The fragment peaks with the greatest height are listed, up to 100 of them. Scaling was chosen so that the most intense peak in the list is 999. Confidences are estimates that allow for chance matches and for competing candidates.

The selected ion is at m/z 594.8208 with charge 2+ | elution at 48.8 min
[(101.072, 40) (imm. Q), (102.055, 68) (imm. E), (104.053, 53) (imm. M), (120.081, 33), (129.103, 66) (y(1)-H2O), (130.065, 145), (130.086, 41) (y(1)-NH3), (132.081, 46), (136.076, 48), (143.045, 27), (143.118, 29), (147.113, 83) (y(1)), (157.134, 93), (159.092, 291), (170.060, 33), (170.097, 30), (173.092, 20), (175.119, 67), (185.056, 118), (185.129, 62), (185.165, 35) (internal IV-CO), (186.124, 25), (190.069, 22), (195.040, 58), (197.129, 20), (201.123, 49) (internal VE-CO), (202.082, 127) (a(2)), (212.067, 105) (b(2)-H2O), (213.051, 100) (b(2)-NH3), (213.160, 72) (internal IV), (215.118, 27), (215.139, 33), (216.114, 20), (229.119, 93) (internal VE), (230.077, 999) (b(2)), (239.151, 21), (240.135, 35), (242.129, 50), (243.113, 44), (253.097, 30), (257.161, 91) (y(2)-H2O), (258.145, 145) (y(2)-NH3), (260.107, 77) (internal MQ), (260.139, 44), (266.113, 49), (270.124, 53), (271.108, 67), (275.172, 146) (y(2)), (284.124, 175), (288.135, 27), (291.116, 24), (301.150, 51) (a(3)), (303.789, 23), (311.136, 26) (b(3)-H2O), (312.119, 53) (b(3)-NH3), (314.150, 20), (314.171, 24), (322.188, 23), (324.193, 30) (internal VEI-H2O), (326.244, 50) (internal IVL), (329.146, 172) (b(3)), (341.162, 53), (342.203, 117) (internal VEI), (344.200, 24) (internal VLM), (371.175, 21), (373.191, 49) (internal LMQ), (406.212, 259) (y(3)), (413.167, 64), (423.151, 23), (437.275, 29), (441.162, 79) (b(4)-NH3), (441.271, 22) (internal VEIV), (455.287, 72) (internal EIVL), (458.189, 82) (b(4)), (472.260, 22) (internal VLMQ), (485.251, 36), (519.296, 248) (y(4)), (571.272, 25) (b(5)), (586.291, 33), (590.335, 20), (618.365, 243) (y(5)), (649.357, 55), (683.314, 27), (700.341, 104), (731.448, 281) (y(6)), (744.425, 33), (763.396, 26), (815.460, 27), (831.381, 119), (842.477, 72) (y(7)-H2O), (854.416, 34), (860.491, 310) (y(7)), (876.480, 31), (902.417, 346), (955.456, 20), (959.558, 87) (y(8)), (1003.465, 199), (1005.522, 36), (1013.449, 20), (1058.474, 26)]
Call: DNVEIVLMQK
Confidence: 0.99
Mods: none
Monoisotopic mass: 1187.6220 Da
Intensity explained: 59%
Cleavages seen: 8 of 9
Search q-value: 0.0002
Source protein: Mucin-5AC-like (LOC116293413, A0A6P8HLS4)
Position in protein: 1453-1462
Neutral mass: 1187.627 Da

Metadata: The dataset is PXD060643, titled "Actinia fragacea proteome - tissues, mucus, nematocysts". The specimen is from Actinia fragacea. Recorded for this sample: extract: SDT buffer protein extract, trypsin digest. The protein sample was treated with trypsin for digestion. Acquired on Q Exactive HF with HCD.